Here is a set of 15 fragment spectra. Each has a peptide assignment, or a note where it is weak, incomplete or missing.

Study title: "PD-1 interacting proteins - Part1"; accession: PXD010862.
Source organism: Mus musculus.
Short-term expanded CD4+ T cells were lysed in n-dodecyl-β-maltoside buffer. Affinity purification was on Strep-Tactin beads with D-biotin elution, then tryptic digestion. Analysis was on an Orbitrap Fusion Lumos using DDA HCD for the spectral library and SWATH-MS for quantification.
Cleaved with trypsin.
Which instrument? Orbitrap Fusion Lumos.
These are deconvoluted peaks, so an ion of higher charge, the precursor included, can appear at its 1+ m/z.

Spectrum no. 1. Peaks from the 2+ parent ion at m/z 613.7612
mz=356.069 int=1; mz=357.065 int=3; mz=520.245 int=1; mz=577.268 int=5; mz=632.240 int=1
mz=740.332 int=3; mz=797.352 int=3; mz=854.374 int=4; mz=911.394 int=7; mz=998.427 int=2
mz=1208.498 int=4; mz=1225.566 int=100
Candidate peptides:
1. GGGGSGGGYGGGSGSR 0.90
Fragment ions:
* 911.394 = y11
* 577.268 = y7
* 854.374 = y10
* 797.352 = y9
* 740.332 = y8
* 998.427 = y12
* 520.245 = y6
* 632.240 = b9-H2O

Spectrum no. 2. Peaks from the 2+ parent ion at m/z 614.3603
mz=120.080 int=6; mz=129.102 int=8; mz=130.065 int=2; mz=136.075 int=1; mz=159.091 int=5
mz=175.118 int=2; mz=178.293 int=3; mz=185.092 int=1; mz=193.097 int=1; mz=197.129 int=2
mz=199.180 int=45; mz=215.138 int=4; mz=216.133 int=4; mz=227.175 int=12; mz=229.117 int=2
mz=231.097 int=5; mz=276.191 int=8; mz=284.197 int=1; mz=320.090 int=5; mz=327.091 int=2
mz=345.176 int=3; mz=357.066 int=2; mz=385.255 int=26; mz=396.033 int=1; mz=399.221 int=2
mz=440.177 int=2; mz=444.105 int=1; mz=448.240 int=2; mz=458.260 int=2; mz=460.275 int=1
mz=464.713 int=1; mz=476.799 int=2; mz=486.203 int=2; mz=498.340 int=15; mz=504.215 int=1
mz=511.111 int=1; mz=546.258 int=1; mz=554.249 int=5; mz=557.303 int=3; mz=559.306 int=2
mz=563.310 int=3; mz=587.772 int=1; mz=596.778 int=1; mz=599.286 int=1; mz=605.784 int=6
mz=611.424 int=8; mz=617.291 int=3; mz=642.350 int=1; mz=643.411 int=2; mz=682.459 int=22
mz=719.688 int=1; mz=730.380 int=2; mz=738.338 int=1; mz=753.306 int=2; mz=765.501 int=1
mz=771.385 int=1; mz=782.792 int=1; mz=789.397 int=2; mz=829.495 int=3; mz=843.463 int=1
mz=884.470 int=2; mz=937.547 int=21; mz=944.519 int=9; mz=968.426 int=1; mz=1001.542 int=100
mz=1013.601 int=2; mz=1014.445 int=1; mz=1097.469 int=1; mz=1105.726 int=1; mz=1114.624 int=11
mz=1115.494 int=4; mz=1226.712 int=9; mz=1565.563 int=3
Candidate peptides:
1. LIGN[Deamidated]M[Oxidation]ALLPLR 0.99
Fragment ions:
* 1001.542 = y9
* 199.180 = a2
* 385.255 = y3
* 682.459 = y6
* 937.547 = y9-CH4SO
* 498.340 = y4
* 227.175 = b2
* 1114.624 = y10
* 944.519 = y8
* 611.424 = y5
* 320.090 = int(GN[Deamidated]M[Oxidation])
* 829.495 = y7
* 617.291 = b6
* 399.221 = b4
* 730.380 = b7
* 175.118 = y1
* 599.286 = b6-H2O
* 843.463 = b8
* 765.501 = y7-CH4SO
* 284.197 = b3
* 546.258 = b5

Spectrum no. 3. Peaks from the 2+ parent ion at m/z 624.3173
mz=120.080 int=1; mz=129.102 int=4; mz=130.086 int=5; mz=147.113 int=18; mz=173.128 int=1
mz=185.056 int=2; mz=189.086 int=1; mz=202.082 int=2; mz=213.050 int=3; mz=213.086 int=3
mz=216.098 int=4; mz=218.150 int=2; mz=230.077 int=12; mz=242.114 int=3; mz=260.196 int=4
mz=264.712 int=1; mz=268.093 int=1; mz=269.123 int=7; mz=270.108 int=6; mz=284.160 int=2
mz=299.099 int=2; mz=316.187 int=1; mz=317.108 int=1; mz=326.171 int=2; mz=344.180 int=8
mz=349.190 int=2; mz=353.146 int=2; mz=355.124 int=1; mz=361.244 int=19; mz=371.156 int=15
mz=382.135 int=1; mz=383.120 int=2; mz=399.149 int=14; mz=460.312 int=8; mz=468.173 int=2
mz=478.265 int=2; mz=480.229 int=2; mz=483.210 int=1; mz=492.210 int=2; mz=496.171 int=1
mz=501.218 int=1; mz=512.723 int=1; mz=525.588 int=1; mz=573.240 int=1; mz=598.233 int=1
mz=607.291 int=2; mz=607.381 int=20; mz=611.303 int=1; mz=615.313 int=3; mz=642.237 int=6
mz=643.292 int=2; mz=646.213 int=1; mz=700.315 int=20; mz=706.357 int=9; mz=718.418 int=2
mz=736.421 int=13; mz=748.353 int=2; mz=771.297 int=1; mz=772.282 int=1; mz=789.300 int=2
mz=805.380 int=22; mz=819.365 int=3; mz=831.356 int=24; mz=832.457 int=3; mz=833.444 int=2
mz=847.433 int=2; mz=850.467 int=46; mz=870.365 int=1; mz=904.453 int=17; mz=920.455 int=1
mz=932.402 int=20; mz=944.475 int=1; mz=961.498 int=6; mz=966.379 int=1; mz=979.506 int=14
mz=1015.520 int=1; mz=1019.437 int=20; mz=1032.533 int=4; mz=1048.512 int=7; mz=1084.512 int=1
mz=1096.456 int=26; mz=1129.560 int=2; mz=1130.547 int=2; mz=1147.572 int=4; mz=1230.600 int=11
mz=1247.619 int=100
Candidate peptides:
1. TNAE[Dehydrated]NEFVTIK 0.85
Fragment ions:
* 1247.619 = parent
* 850.467 = y7
* 607.381 = y5
* 361.244 = y3
* 147.113 = y1
* 736.421 = y6
* 460.312 = y4
* 269.123 = b3-H2O
* 961.498 = y8
* 270.108 = b3-NH3
* 130.086 = y1-NH3
* 1032.533 = y9
* 260.196 = y2
* 129.102 = y1-H2O
* 216.098 = b2
* 832.457 = y7-H2O
* 615.313 = parent-H2O 2+
* 1129.560 = y10-NH3
* 833.444 = y7-NH3
* 718.418 = y6-H2O
* 870.365 = b8-NH3
* 120.080 = imm F
* 944.475 = y8-NH3
* 355.124 = int(E[Dehydrated]NE)
* 771.297 = b7-NH3

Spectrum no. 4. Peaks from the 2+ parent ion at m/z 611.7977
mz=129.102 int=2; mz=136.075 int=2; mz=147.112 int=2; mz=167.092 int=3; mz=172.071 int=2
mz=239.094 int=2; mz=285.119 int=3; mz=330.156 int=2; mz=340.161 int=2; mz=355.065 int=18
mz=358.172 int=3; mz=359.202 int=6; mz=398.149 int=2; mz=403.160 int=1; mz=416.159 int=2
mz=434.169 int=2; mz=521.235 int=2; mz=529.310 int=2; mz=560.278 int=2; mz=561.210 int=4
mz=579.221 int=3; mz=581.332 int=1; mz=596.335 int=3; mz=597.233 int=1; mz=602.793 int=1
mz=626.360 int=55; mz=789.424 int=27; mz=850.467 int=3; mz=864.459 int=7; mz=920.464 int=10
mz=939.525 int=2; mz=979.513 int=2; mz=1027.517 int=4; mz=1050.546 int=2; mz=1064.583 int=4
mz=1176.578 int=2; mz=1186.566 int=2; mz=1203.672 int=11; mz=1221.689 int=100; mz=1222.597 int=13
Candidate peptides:
1. GGSTMYPGLPSR 0.90
Fragment ions:
* 626.360 = y6
* 789.424 = y7
* 920.464 = y8
* 359.202 = y3
* 579.221 = b6-H2O
* 285.119 = b4-H2O
* 136.075 = imm Y
* 416.159 = b5-H2O
* 434.169 = b5
* 529.310 = y5
* 597.233 = b6
* 602.793 = parent-H2O 2+

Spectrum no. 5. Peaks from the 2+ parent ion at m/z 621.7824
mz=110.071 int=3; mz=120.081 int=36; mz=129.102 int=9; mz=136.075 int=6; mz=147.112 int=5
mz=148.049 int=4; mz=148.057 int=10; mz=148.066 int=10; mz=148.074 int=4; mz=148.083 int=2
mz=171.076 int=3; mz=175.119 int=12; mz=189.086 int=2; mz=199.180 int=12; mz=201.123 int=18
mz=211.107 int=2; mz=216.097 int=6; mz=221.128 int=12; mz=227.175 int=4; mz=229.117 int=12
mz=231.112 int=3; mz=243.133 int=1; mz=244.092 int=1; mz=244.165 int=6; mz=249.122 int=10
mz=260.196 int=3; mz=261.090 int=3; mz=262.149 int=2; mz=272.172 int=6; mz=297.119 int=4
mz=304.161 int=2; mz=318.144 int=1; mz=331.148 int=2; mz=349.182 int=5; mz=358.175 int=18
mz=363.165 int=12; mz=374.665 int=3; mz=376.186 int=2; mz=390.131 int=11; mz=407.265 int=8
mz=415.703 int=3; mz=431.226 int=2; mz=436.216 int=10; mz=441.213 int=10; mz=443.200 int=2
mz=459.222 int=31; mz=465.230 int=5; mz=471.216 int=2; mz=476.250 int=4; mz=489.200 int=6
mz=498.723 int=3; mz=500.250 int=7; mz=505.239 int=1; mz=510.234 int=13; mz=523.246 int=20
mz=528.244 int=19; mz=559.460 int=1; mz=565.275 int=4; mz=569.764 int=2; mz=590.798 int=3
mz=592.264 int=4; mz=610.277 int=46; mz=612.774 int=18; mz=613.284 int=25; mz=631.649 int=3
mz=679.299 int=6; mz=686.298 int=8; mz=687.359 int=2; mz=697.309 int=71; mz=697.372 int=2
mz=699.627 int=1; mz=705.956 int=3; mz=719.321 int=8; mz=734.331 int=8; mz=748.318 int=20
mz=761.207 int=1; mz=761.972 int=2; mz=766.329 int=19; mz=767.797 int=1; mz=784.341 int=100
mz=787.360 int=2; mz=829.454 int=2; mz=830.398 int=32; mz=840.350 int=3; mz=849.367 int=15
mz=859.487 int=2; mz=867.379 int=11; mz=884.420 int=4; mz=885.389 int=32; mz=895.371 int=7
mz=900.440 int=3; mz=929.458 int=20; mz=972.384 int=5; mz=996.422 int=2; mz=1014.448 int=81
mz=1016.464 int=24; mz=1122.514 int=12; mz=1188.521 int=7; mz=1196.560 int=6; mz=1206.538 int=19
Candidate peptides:
1. EVFT[Dehydrated]SSSSSSSR 0.80
Fragment ions:
* 784.341 = y8
* 1014.448 = y10
* 697.309 = y7
* 610.277 = y6
* 120.081 = imm F
* 459.222 = b4
* 523.246 = y5
* 766.329 = y8-H2O
* 528.244 = b5-H2O
* 358.175 = b3-H2O
* 612.774 = parent-H2O 2+
* 201.123 = a2
* 849.367 = y9-H2O
* 175.119 = y1
* 229.117 = b2
* 867.379 = y9
* 441.213 = b4-H2O
* 436.216 = y4
* 679.299 = y7-H2O
* 349.182 = y3
* 592.264 = y6-H2O
* 498.723 = y10-H2O 2+
* 171.076 = int(T[Dehydrated]S)
* 231.112 = int(FT[Dehydrated])
* 431.226 = a4
* 211.107 = b2-H2O
* 262.149 = y2
* 376.186 = b3
* 318.144 = int(FT[Dehydrated]S)
* 505.239 = y5-H2O

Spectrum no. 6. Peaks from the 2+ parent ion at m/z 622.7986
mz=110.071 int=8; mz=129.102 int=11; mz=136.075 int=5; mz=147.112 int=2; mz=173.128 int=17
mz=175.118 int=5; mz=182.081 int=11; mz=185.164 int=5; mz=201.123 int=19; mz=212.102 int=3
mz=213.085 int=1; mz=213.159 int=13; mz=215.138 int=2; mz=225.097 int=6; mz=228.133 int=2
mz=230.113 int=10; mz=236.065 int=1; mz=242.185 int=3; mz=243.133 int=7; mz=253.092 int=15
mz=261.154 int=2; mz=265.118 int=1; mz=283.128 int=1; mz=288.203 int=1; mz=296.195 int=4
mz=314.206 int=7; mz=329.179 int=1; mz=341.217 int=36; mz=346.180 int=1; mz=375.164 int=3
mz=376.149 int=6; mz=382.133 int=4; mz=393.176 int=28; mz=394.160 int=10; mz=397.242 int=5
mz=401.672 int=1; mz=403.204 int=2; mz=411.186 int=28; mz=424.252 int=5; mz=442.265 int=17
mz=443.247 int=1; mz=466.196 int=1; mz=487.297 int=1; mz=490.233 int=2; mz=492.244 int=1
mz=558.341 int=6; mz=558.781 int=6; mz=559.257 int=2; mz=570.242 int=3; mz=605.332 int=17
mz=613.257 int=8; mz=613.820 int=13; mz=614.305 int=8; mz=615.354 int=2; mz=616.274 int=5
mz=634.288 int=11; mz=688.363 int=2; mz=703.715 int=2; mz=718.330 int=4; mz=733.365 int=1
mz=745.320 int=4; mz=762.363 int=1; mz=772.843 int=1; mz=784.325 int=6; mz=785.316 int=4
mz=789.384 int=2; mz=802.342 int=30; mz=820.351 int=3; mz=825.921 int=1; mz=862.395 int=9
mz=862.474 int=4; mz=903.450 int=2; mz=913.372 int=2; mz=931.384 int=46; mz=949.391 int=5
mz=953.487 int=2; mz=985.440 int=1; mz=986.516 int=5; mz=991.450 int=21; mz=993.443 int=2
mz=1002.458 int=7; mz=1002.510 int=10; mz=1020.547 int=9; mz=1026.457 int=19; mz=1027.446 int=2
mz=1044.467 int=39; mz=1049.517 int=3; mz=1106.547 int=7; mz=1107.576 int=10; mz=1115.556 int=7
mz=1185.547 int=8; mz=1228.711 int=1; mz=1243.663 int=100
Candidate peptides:
1. SLLEGE[Dehydrated]GSSGGGGR 0.50
2. SLLEGEGS[Dehydrated]SGGGGR 0.35
The doubt is over which residue is modified.
Fragment ions (top candidate):
* 931.384 = y11
* 1044.467 = y12
* 802.342 = y10
* 411.186 = int(LEGE[Dehydrated])
* 1026.457 = y12-H2O
* 201.123 = b2
* 173.128 = a2
* 634.288 = y8
* 314.206 = b3
* 784.325 = y10-H2O
* 616.274 = y8-H2O
* 175.118 = y1
* 785.316 = y10-NH3
* 745.320 = y9
* 296.195 = b3-H2O
* 913.372 = y11-H2O
* 1027.446 = y12-NH3
* 490.233 = y6
* 559.257 = y7-H2O
* 403.204 = y5
* 466.196 = y11 2+
* 443.247 = b4
* 401.672 = y10 2+
* 346.180 = y4

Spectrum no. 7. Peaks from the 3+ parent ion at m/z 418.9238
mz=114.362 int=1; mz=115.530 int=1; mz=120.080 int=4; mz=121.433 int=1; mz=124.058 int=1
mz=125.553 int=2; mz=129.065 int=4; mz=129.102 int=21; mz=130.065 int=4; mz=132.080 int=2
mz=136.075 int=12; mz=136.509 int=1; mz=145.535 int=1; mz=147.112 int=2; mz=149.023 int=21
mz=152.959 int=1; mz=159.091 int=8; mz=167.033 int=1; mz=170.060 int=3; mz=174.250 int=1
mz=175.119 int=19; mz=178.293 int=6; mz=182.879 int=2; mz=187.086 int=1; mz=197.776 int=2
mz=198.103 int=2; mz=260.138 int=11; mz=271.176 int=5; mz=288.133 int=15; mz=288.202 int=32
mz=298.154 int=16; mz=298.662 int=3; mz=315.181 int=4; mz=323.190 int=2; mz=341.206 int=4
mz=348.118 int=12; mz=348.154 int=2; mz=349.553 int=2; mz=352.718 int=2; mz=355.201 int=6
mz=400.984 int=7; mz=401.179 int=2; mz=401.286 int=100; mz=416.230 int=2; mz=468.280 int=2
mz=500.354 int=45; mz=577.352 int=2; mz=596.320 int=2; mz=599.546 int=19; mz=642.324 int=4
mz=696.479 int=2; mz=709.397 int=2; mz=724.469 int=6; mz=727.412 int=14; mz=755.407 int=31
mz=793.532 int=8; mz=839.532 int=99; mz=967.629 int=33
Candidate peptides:
1. TWKPT[Formyl]LVILR 0.85
Fragment ions:
* 401.286 = y3
* 839.532 = y7
* 500.354 = y4
* 967.629 = y8
* 288.202 = y2
* 755.407 = b6
* 175.119 = y1
* 288.133 = b2
* 727.412 = a6
* 260.138 = a2
* 159.091 = imm W
* 724.469 = y6-H2O
* 271.176 = y2-NH3
* 642.324 = b5
* 315.181 = int(WK)
* 577.352 = y9 2+
* 468.280 = int(KPT[Formyl]L)
* 416.230 = b3

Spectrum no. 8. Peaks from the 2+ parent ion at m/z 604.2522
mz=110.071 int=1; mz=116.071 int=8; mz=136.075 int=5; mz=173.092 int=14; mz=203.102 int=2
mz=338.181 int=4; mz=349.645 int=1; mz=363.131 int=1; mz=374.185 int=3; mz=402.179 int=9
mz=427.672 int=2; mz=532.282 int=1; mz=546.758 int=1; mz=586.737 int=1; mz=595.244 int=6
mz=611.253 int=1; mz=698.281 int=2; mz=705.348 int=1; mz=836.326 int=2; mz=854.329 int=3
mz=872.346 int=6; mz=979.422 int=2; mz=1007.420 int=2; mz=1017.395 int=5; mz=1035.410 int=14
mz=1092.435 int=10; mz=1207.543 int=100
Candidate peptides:
1. HGSGSGQSSSYGP 0.90
Fragment ions:
* 1035.410 = b11
* 173.092 = y2
* 1092.435 = b12
* 116.071 = y1
* 872.346 = b10
* 595.244 = parent-H2O 2+
* 136.075 = imm Y
* 1017.395 = b11-H2O
* 854.329 = b10-H2O
* 1007.420 = a11
* 698.281 = b8
* 427.672 = b10-H2O 2+
* 611.253 = b7
* 349.645 = b8 2+
* 110.071 = imm H

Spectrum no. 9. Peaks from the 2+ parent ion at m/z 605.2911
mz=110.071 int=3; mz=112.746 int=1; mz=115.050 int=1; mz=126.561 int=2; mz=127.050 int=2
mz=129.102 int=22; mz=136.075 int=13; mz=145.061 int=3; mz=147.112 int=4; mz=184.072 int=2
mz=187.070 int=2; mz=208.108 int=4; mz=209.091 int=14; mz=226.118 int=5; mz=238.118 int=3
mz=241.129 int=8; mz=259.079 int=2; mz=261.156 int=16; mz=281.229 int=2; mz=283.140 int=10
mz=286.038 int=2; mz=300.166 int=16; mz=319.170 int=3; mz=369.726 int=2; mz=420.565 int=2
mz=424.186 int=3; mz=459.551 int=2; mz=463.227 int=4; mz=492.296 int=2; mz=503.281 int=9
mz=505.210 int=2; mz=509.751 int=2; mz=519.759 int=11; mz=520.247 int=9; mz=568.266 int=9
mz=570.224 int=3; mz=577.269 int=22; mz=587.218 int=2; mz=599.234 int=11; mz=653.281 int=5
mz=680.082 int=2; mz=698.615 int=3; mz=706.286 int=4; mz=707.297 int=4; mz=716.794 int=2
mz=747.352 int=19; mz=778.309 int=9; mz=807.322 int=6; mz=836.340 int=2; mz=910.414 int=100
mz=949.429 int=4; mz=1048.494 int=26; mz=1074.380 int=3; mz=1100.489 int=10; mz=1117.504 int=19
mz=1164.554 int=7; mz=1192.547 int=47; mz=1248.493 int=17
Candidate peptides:
1. [Carbamidomethyl]-NKYEDEINK 0.50
2. NK[Carbamidomethyl]YEDEINK 0.20
The doubt is over which residue is modified.
Fragment ions (top candidate):
* 910.414 = y7
* 129.102 = y1-H2O
* 747.352 = y6
* 261.156 = y2
* 300.166 = b2
* 136.075 = imm Y
* 519.759 = y8 2+
* 283.140 = b2-NH3
* 503.281 = y4
* 147.112 = y1
* 949.429 = b7
* 463.227 = b3
* 707.297 = b5
* 836.340 = b6

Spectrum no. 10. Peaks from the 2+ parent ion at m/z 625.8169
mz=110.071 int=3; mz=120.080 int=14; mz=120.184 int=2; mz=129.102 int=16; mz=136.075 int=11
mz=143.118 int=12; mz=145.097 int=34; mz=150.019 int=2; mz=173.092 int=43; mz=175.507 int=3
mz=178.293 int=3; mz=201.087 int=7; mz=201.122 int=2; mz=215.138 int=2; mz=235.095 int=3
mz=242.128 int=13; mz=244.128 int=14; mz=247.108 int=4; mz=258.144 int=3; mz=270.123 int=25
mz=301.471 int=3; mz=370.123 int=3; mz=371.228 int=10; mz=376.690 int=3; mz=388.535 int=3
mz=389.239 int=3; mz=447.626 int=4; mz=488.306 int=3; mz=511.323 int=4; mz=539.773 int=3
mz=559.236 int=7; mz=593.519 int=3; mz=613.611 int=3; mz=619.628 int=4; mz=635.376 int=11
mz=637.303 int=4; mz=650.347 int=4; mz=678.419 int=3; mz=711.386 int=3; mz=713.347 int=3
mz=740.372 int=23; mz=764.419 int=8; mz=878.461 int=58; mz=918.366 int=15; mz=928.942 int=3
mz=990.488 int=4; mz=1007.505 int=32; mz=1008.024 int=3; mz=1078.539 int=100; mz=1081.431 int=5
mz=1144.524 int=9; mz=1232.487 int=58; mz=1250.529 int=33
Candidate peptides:
1. TAAENEFVT[Formyl]LK 0.90
Fragment ions:
* 1078.539 = y9
* 878.461 = y7
* 173.092 = b2
* 145.097 = a2
* 1007.505 = y8
* 129.102 = y1-H2O
* 120.080 = imm F
* 244.128 = b3
* 635.376 = y5
* 371.228 = y3-H2O
* 764.419 = y6
* 201.087 = int(AE)
* 539.773 = y9 2+
* 488.306 = y4
* 389.239 = y3

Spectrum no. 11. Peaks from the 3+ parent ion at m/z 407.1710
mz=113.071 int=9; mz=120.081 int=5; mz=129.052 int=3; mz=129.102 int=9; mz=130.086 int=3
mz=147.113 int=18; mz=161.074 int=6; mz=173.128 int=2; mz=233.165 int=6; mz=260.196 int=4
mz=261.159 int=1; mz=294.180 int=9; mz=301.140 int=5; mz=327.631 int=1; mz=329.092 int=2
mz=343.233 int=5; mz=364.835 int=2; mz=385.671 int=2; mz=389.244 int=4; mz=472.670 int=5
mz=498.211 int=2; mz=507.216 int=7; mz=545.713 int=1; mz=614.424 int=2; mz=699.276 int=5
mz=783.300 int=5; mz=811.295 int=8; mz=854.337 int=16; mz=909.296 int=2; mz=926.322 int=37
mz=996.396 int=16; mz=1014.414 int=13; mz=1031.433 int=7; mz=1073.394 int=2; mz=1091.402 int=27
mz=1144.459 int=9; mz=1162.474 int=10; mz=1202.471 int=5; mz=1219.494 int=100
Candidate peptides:
1. GMQDLVEDFK + a calcium ion in place of two protons (+37.947 Da) (site open) 0.90
Fragment ions:
* 1219.494 = parent
* 926.322 = b8
* 147.113 = y1
* 1014.414 = y8-NH3
* 1162.474 = y9
* 1144.459 = y9-H2O
* 129.102 = y1-H2O
* 294.180 = y2
* 811.295 = b7
* 507.216 = y8-H2O 2+
* 1031.433 = y8
* 161.074 = a2
* 783.300 = a7
* 120.081 = imm F
* 130.086 = y1-NH3
* 1073.394 = b9
* 909.296 = b8-NH3

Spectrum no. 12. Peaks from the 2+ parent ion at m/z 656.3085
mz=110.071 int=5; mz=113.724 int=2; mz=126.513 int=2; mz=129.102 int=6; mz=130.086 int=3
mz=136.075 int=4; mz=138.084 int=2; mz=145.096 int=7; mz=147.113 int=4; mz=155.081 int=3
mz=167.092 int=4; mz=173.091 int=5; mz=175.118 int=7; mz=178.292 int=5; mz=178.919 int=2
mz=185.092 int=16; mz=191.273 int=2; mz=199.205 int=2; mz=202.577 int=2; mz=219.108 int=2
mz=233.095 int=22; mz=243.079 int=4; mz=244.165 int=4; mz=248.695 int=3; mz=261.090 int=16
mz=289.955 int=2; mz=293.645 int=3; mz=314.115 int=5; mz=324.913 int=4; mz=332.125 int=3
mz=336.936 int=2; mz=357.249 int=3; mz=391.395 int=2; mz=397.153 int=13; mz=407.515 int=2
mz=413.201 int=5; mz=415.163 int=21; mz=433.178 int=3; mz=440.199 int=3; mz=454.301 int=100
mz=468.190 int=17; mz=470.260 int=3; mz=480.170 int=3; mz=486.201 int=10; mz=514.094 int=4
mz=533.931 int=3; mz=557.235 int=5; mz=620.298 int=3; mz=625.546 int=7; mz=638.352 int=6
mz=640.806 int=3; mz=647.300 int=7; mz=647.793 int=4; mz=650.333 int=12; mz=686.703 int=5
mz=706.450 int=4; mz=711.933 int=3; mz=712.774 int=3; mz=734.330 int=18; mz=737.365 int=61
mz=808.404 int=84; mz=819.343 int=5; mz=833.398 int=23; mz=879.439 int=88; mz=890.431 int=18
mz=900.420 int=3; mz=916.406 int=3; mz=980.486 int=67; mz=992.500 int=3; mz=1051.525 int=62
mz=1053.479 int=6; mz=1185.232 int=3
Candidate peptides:
1. EMATAASSSSLEK 0.99
Fragment ions:
* 879.439 = y9
* 808.404 = y8
* 980.486 = y10
* 1051.525 = y11
* 737.365 = y7
* 233.095 = a2
* 415.163 = b4-H2O
* 261.090 = b2
* 650.333 = y6
* 486.201 = b5-H2O
* 647.300 = parent-H2O 2+
* 145.096 = int(AT-CO)
* 129.102 = y1-H2O
* 557.235 = b6-H2O
* 173.091 = int(AT)
* 314.115 = b3-H2O
* 147.113 = y1
* 243.079 = b2-H2O
* 647.793 = parent-NH3 2+
* 433.178 = b4
* 155.081 = int(AT-H2O)
* 130.086 = y1-NH3
* 332.125 = b3

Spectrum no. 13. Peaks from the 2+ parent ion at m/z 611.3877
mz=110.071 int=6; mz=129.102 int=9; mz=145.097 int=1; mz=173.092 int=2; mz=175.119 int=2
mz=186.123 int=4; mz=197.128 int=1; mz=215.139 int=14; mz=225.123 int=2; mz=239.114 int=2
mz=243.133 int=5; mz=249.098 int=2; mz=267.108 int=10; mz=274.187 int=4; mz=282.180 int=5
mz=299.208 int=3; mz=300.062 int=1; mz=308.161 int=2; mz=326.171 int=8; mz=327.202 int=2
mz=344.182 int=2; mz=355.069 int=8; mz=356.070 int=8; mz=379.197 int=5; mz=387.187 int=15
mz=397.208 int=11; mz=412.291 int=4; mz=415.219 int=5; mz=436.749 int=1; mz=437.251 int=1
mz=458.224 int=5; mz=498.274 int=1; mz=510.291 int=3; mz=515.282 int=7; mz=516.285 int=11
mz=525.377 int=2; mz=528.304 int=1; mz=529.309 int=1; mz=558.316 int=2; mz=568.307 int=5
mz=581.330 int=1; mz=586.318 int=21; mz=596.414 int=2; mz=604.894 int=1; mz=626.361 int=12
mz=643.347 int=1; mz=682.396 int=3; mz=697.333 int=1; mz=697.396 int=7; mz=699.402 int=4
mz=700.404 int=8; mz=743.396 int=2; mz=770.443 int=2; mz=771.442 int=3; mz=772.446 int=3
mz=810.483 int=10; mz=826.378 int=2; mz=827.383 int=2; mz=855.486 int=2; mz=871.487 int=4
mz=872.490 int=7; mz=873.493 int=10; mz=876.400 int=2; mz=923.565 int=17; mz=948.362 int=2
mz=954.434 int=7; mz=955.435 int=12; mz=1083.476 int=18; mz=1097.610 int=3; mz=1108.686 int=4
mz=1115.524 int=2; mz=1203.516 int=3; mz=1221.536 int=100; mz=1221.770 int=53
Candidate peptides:
1. IK[Carbamidomethyl]IIAPPERK 0.35
Fragment ions:
* 1221.770 = parent
* 923.565 = y8
* 626.361 = y5
* 810.483 = y7
* 129.102 = y1-H2O
* 697.396 = y6
* 282.180 = b2-NH3
* 1108.686 = y9
* 412.291 = b3
* 299.208 = b2
* 596.414 = b5
* 525.377 = b4
* 529.309 = y4

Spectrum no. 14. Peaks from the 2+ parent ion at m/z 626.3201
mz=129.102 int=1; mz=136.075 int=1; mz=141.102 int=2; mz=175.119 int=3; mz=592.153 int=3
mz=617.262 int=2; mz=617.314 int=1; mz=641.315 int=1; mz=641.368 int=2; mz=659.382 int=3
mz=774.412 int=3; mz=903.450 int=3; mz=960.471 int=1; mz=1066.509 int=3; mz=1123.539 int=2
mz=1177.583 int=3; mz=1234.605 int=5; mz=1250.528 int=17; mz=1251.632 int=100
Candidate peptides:
1. KYE[Carbamidomethyl]DEINKR 0.20
2. GKYEDEINKR 0.15
The evidence is split between these peptides.
Fragment ions (top candidate):
* 1251.632 = parent
* 774.412 = y6
* 175.119 = y1
* 659.382 = y5
* 1123.539 = y8
* 641.368 = y5-H2O
* 136.075 = imm Y
* 617.314 = parent-H2O 2+
* 960.471 = y7

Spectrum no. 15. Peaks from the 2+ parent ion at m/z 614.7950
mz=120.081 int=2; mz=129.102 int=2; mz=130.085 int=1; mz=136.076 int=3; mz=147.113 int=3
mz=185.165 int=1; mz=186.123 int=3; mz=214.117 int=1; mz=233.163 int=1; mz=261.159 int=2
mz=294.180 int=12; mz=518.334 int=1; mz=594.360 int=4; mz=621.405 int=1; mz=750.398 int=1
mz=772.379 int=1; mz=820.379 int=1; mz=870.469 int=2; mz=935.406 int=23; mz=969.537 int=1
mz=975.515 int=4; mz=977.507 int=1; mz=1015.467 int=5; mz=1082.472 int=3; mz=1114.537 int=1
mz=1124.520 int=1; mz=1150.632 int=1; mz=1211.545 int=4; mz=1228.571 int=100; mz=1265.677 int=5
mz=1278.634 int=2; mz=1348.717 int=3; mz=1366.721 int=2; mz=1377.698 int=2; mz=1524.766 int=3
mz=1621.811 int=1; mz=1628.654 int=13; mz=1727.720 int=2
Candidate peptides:
1. NVQDLVEDFK and a sodium ion in place of a proton (+21.982 Da), position not fixed by the fragments 0.90
Fragment ions:
* 1228.571 = parent
* 935.406 = b8
* 294.180 = y2
* 1015.467 = y8
* 186.123 = a2
* 1082.472 = b9
* 147.113 = y1
* 120.081 = imm F
* 129.102 = y1-H2O
* 214.117 = b2
* 1114.537 = y9
* 750.398 = y6
* 130.085 = y1-NH3
* 820.379 = b7